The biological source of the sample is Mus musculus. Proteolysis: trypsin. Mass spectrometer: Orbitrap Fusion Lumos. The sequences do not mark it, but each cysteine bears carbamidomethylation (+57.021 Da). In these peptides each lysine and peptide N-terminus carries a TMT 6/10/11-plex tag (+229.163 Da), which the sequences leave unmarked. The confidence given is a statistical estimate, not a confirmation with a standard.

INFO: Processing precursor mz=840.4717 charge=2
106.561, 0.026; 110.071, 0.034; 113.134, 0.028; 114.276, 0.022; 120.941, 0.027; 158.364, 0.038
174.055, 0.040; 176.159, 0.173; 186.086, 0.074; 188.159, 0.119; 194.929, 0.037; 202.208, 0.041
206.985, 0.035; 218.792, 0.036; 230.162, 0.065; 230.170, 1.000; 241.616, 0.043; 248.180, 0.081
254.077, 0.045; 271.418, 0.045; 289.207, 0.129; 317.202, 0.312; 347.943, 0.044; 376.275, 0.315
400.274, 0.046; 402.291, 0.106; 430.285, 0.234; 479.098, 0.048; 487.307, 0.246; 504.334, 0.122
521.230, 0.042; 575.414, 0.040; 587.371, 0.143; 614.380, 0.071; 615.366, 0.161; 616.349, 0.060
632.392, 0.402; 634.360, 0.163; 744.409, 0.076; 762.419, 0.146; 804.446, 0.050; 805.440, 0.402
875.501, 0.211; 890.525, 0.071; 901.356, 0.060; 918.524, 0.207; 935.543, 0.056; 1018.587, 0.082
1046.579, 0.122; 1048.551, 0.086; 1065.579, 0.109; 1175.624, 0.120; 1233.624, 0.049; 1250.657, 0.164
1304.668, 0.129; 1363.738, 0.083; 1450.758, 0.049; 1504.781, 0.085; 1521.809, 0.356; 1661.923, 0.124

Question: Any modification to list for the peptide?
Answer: Yes, it carries oxidation to kynurenine on W5.

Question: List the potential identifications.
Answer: SLGQW[Trp->Kynurenin]LQEEK - very likely

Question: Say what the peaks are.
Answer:
* 230.170 = tag ion
* 805.440 = b5
* 376.275 = y1
* 317.202 = b1
* 487.307 = b3
* 430.285 = b2
* 875.501 = y5
* 918.524 = b6
* 1250.657 = y8
* 634.360 = y3
* 615.366 = b4
* 762.419 = y4
* 587.371 = a4
* 1304.668 = b9
* 289.207 = a1
* 1046.579 = b7
* 1175.624 = b8
* 1065.579 = y6
* 402.291 = a2
* 1048.551 = y6-NH3
* 1363.738 = y9
* 1018.587 = a7
* 744.409 = y4-H2O
* 186.086 = internal GQ
* 890.525 = a6
* 616.349 = y3-H2O
* 1233.624 = y8-NH3

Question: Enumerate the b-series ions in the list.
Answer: b1, b2, b3, b4, b5, b6, b7, b8 and b9.

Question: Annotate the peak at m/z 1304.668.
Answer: m/z 1304.668 corresponds to b9, i.e. the first 9 residues (SLGQWLQEE), charge 1+.

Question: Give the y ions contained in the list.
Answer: y1, y3, y4, y5, y6, y8 and y9.

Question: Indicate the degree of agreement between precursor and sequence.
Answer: The m/z should be 840.4721 in theory, so the error is -0.4 ppm.